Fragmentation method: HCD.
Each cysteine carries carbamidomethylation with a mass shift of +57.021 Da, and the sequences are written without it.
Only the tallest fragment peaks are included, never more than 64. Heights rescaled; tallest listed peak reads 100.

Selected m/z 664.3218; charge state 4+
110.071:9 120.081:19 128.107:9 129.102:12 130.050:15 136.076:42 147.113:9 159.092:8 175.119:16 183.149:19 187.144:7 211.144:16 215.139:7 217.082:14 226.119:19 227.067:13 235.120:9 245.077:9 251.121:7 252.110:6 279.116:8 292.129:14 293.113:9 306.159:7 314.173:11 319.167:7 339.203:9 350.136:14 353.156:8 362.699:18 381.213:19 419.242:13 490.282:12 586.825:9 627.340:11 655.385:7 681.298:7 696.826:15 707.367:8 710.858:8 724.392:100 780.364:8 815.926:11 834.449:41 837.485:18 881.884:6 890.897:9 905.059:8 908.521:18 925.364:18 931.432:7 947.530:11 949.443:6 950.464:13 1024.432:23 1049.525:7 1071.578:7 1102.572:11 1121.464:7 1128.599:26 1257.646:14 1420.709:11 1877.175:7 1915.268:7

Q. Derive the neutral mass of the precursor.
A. (m/z − 1.00728) × 4 = 2653.258 Da.

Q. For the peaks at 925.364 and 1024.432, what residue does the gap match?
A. Delta = 99.068; match: valine (V) (residue mass 99.068).

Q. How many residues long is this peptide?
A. Length: 24 residues.

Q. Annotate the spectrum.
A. 175.119 -> y1, 306.159 -> y2, 419.242 -> y3, 490.282 -> y4, 627.340 -> y5, 314.173 -> y5++, 724.392 -> y6, 362.699 -> y6++, 837.485 -> y7, 908.521 -> y8, 1071.578 -> y9, 1128.599 -> y10, 1257.646 -> y11, 1420.709 -> y12, 710.858 -> y12++, 815.926 -> y14++, 245.077 -> b2, 925.364 -> b9, 1024.432 -> b10, 707.367 -> y6-NH3, 227.067 -> b2-H2O, 130.050 -> a1, 217.082 -> a2, 183.149 -> internal PI-CO, 211.144 -> internal PI, 235.120 -> internal PH, 252.110 -> internal HN, 292.129 -> internal GYA, 293.113 -> internal YE, 350.136 -> internal YEG, 353.156 -> internal THN, 110.071 -> Imm-H, 136.076 -> Imm-Y

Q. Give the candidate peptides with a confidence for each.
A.
* (+42.01)-DSGDGVTHNVPIYEGYALPHAIMR (prob. 99%)

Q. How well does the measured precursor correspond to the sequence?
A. Computed m/z 664.3221, giving -0.5 ppm error.

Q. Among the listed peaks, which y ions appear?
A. y1, y2, y3, y4, y5, y6, y7, y8, y9, y10, y11, y12 and y14.